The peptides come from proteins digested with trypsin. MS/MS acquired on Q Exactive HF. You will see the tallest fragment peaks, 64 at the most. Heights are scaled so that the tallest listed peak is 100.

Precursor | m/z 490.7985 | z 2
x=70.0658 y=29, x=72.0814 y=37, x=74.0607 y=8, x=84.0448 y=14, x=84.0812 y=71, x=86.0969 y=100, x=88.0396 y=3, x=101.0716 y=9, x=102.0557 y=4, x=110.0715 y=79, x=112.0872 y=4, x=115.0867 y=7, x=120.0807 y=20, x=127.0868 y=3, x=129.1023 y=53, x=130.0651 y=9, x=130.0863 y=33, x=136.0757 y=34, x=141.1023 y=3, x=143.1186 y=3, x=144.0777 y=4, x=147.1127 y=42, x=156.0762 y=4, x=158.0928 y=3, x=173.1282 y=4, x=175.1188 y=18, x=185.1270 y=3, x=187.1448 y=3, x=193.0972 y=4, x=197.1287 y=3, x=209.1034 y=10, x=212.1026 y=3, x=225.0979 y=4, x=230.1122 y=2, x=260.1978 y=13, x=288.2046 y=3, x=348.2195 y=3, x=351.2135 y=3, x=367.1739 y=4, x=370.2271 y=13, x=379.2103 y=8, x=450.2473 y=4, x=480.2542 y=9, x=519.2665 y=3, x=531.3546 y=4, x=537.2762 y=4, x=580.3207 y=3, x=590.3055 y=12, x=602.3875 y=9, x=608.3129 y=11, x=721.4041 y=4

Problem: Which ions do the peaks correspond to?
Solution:
y1	147.1127
y2	260.1978
y5	531.3546
y6	602.3875
y7²⁺	370.2271
b4	379.2103
b5	450.2473
b6	537.2762
b7	608.3129
b8	721.4041
y1-H2O	129.1023
y1-NH3	130.0863
b6-H2O	519.2665
b7-H2O	590.3055
a2	101.0716
a4	351.2135
a7	580.3207
int AL	185.1270
int HA	209.1034
int ASA-H2O	212.1026
int ASA	230.1122
int HASA	367.1739
immonium K-NH3	84.0812
immonium L/I	86.0969
immonium H	110.0715

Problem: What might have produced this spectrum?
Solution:
1) AGIHASALIK	99%